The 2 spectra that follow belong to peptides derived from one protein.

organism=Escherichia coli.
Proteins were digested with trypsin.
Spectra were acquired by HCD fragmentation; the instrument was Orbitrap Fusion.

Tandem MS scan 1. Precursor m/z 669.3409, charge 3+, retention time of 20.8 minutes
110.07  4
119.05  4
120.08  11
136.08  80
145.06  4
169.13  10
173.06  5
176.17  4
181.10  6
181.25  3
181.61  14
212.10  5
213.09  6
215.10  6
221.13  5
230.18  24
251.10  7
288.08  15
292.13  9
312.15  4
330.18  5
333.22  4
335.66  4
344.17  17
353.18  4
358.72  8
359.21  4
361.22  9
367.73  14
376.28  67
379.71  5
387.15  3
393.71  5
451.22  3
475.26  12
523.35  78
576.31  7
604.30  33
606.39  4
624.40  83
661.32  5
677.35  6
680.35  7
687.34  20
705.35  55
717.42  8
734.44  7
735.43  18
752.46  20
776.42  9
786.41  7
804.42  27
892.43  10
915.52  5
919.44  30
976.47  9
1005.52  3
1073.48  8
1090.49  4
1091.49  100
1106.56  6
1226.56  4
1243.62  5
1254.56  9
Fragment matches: y1 376.28 | y2 523.35 | y3 624.40 | y4 752.46 | y5 915.52 | b1 361.22 | b2 475.26 | b3 604.30 | b4 705.35 | b5 804.42 | b6 919.44 | b7 976.47 | b8 1091.49 | b9 1254.56 | y3-18 606.39 | y4-18 734.44 | y4-17 735.43 | y4-18^2 367.73 | b4-18 687.34 | b5-18 786.41 | b8-18 1073.48 | a1 333.22 | a3 576.31 | a4 677.35 | a5 776.42 | a9 1226.56 | internal DG-28 145.06 | internal DG 173.06 | internal VD 215.10 | internal DGD 288.08 | internal YQ 292.13 | Imm-F 120.08 | Imm-Y 136.08
First choice: (tmt)-MNETVDGDYQTFK(tmt), probability 0.99

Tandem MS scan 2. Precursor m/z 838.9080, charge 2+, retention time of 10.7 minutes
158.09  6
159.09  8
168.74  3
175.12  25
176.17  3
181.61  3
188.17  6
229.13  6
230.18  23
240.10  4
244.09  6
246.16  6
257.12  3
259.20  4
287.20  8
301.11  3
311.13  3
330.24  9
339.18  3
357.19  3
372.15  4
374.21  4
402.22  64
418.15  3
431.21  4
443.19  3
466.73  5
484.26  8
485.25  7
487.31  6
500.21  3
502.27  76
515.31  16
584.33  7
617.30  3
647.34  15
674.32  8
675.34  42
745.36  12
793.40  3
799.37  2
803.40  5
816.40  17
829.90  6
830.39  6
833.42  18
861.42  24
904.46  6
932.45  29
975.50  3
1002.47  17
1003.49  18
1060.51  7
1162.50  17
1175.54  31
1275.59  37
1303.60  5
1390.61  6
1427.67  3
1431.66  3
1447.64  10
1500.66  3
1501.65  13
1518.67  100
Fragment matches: y1 175.12 | y2 246.16 | y3 374.21 | y4 502.27 | y5 617.30 | y6 674.32 | y7 745.36 | y8 816.40 | y9 1002.47 | y10 1162.50 | y11 1275.59 | y12 1390.61 | b4 675.34 | b5 861.42 | b6 932.45 | b7 1003.49 | b8 1060.51 | b9 1175.54 | b10 1303.60 | b11 1431.66 | y1-17 158.09 | y2-17 229.13 | y3-17 357.19 | y4-18 484.26 | y4-17 485.25 | y8-17 799.37 | a5 833.42 | a6 904.46 | a7 975.50 | p-18^2 829.90 | p-17^2 830.39 | internal DQ 244.09 | internal QQ 257.12 | internal GDQ 301.11 | internal DQQ 372.15 | internal C(cam)WA 418.15 | internal DQQA 443.19 | Imm-W 159.09
First choice: (tmt)-GDLC(cam)WAAGDQQAR, probability 0.99

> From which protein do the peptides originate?
Pyruvate dehydrogenase E1 component (aceE, P0AFG9).

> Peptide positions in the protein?
MNETVDGDYQTFK (315-327), GDLCWAAGDQQAR (609-621).

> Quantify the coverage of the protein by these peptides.
Coverage by residue: 26 of 887 (3%).